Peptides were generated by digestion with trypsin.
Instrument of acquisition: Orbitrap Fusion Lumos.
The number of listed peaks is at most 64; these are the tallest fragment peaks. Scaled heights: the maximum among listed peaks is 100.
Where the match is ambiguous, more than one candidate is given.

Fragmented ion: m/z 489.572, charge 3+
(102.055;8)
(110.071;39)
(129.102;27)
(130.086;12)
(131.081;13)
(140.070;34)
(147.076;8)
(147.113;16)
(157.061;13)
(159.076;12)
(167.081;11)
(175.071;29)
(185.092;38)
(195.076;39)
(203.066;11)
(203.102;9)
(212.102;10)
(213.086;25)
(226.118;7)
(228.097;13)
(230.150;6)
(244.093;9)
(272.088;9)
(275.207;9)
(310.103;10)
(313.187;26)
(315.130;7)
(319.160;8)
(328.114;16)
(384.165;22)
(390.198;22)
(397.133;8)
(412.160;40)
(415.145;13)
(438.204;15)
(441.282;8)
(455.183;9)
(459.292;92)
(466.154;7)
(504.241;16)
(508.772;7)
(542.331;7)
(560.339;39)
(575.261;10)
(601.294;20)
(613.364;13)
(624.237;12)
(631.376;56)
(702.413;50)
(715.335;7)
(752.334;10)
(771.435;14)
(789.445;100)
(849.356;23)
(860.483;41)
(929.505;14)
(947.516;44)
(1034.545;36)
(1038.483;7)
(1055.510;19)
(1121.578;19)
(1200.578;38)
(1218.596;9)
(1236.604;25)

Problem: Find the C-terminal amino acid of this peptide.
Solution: Lysine, symbol K.

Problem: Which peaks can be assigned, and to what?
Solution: y1 147.11, y2 275.21, y4 459.29, y4(2+) 230.15, y5 560.34, y6 631.38, y7 702.41, y8 789.45, y9 860.48, y10 947.52, y11 1034.55, y12 1121.58, y13 1236.60, y1-18 129.10, y1-17 130.09, y4-18 441.28, y5-18 542.33, y6-18 613.36, y8-18 771.44, y10-18 929.51, y11-18(2+) 508.77, y13-18 1218.60, b2-18 213.09, b3-18 328.11, b4-18 415.15, a1 102.06, a2 203.10, internal SA-28 131.08, internal SS-28 147.08, internal SS-18 157.06, internal SA 159.08, internal PS-18 167.08, internal SS 175.07, internal PS 185.09, internal DS 203.07, internal PSK 313.19

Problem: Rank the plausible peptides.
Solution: ETDSSSASAATPSKK (prob. 99%)

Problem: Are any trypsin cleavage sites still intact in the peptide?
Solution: Cleavage did not occur after K14; the total is 1.